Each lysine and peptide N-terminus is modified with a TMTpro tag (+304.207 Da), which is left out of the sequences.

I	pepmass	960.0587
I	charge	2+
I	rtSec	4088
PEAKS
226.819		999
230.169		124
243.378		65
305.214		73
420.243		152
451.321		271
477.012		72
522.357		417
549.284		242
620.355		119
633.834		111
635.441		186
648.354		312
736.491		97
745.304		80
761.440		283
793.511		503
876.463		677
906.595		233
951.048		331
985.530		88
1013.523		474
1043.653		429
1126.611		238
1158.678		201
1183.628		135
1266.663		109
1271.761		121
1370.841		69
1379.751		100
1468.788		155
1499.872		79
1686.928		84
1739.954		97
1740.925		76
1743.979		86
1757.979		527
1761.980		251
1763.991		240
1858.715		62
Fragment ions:
451.321,y1
522.357,y2
635.441,y3
736.491,y4
793.511,y5
906.595,y6
1043.653,y7
1158.678,y8
1271.761,y9
1370.841,y10
1499.872,y11
420.243,b1
549.284,b2
648.354,b3
761.440,b4
876.463,b5
1013.523,b6
1126.611,b7
1183.628,b8
1468.788,b11
1266.663,b9-H2O
633.834,b9-H2O^2+
1379.751,b10-H2O
620.355,a3
985.530,a6
951.048,p-H2O^2+
305.214,whole tag
Top hit: DEVIDHLGTIAK, very high
Molecular formula: C73[13C]14H145N17[15N]4O26; Calculated monoisotopic mass: 1918.1021 Da; Mass error: +0.4 ppm; Intensity explained: 69%; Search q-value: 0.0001; Observed mass: 1918.103 Da

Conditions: Proteolytic enzyme: trypsin. The experiment used Orbitrap Fusion Lumos as its mass spectrometer.